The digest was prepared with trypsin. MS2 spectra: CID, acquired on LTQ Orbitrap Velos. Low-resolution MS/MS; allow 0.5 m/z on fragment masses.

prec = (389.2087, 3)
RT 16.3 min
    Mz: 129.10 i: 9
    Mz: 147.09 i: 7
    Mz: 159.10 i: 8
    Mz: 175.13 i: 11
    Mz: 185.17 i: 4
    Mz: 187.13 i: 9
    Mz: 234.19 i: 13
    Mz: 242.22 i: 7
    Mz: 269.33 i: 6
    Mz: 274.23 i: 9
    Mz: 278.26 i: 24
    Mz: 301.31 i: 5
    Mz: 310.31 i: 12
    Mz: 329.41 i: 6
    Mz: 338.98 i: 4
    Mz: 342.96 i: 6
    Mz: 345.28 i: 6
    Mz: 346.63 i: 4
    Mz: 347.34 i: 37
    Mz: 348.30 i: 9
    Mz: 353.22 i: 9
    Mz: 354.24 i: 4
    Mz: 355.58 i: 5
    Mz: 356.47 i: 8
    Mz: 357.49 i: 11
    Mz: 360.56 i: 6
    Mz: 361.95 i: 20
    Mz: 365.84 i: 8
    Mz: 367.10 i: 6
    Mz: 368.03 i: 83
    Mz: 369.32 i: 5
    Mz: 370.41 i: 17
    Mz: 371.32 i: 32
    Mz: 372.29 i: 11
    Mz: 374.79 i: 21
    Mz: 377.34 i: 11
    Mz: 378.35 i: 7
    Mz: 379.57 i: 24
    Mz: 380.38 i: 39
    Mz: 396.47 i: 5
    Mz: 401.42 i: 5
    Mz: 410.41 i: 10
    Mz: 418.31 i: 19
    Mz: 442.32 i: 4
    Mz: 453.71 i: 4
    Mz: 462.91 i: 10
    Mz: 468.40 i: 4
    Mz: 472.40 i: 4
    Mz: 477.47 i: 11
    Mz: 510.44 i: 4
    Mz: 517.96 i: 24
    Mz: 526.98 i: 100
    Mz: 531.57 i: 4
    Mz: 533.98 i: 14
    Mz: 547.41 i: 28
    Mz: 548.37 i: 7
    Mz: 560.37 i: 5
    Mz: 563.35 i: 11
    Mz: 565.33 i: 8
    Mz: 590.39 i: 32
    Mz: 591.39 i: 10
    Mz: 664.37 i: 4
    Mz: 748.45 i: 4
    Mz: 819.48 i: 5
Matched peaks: y2 +SK 234.19, y3 +I 347.34, y4 +A 418.31, y5 +E 547.41, y5++ 274.23, y8++ +ETM[+15.9949] 462.91, y9++ +K 526.98, b2 +LK 242.22, b3 +E 371.32, b4 +T 472.40, b5++ +M[+15.9949] 310.31, b6 +E 748.45, b6++ 374.79, b7 +A 819.48, b7++ 410.41, b9++ +IS 510.44, y1-H2O 129.10, y9-H2O++ 517.96, b3-H2O 353.22, b6-H2O++ 365.84, b3 13C 372.29, y5 13C 548.37
Best candidate: LKETM[+15.9949]EAISK [firm]
Molecular formula: C49H88N12O18S
Theoretical neutral mass: 1164.6060 Da
Precursor mass error: -1.5 ppm
Observed mass: 1164.604 Da
Stretches of unproven order: none